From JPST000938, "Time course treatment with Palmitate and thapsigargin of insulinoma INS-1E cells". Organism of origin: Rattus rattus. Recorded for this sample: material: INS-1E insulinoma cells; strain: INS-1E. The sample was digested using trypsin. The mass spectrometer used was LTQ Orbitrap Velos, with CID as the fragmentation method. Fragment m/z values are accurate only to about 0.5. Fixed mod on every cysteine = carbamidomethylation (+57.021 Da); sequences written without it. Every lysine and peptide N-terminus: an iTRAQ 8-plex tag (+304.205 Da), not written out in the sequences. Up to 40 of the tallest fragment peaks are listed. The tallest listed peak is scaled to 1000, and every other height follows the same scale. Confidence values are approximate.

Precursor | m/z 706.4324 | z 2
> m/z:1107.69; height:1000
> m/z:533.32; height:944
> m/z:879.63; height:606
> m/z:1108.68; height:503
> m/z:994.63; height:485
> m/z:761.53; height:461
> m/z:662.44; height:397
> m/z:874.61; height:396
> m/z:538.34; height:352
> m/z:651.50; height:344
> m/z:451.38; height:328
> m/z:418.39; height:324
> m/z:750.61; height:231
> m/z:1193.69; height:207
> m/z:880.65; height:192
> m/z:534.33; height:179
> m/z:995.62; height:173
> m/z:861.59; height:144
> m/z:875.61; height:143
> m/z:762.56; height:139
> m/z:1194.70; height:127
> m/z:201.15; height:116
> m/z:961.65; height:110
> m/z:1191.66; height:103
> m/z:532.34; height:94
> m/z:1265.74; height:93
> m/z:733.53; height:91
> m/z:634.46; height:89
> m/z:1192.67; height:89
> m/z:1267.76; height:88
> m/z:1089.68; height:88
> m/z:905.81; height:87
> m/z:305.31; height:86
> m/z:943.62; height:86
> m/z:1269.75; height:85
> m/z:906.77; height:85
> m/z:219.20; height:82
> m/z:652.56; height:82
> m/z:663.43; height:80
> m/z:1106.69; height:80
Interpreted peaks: 418.39 is b1; 451.38 is y1; 533.32 is b2; 534.33 is b2 isotope; 538.34 is y2; 634.46 is a3 or y3-NH3; 651.50 is y3; 652.56 is y3 isotope; 662.44 is b3; 663.43 is b3 isotope; 733.53 is y4-NH3 or a4; 750.61 is y4; 761.53 is b4; 762.56 is b4 isotope; 861.59 is y5-H2O; 874.61 is b5; 875.61 is b5 isotope; 879.63 is y5; 880.65 is y5 isotope; 943.62 is b6-H2O; 961.65 is b6; 994.63 is y6; 995.62 is y6 isotope
Interpretation: LDEVISK, 0.99
Modified residues: only the fixed ones
Error: -2.9 ppm
Matched intensity: 68%
From protein: Death domain-associated protein 6 (Daxx, Q8VIB2)
Protein positions: 370-376
Order not fixed by the main ion series: none